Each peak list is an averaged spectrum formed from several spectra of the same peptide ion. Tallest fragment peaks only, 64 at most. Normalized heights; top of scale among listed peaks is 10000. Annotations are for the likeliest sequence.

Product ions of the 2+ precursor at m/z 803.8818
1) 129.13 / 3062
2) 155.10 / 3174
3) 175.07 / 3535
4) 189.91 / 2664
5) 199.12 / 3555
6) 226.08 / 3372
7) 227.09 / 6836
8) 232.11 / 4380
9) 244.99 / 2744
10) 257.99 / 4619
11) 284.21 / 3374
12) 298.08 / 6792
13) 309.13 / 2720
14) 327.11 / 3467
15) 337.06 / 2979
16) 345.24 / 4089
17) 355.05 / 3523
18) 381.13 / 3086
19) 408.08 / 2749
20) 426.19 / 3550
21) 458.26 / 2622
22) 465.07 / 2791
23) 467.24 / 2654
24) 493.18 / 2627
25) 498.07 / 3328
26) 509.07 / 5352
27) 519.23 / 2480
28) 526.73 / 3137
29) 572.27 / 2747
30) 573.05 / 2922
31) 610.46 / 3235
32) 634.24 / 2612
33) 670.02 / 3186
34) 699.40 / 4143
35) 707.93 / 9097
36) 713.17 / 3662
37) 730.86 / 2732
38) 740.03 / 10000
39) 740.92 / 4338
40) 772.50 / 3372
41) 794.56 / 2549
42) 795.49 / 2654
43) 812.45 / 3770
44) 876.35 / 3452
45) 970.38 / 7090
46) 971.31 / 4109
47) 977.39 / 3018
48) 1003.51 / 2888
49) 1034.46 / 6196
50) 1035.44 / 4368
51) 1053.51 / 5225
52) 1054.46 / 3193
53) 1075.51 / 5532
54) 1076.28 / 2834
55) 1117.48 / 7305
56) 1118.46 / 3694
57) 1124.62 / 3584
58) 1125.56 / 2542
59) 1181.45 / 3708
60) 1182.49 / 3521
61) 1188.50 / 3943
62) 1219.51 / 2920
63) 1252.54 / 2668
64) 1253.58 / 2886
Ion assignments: b2 129.13 | y1 175.07 | b3 226.08 | y2 232.11 | a4 or y3-18 327.11 | b4-18 337.06 | y3 345.24 | b4 355.05 | b5-18 408.08 | b5 426.19 | y4 458.26 | b6 573.05 | y14-18^2 730.86 | y14^2 740.03 | y8 876.35 | y9 977.39 | y10 1034.46 | y10 13C 1035.44 | y11 1181.45 | y12 1252.54
Top candidate: AGPEAM[+15.9949]GTAAEM[+15.9949]ILGR
Chance of being right: 0.99
Modified residues: oxidation on M6 and oxidation on M12
Elemental formula: C65H111N19O24S2

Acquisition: Source organism: Zea mays. Fragmentation = HCD. Fragments were measured at unit resolution, so match them within 0.5 m/z.